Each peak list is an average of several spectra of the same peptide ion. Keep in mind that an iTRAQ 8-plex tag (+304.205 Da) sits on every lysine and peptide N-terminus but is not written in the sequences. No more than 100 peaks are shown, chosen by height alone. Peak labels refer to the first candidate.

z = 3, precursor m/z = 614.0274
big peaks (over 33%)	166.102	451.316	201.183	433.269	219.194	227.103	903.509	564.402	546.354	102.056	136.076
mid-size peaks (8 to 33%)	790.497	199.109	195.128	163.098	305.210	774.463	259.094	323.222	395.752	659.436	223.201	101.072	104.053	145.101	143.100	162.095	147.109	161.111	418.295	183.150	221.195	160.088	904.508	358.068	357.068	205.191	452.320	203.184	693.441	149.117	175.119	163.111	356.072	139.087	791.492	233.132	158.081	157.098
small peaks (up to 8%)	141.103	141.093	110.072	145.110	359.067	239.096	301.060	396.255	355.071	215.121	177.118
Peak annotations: 101.072 immonium Q, 102.056 immonium E, 305.210 cleaved tag, 395.752 y4^2, 396.255 y4^2 isotope, 433.269 b1, 451.316 y1, 452.320 y1 isotope, 546.354 b2, 564.402 y2, 659.436 b3, 693.441 y3, 774.463 b4, 790.497 y4, 791.492 y4 isotope, 903.509 b5, 904.508 b5 isotope
Sequence: QLLN[Deamidated]EFPELK
Reliability: 99%
Molecular formula: C71[13C]14H138N18[15N]2O24
Calculated monoisotopic mass: 1839.0603 Da
Intensity explained: 38%
Residues the ladder does not order: none

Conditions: Sample from Escherichia coli. Fragmentation used: HCD.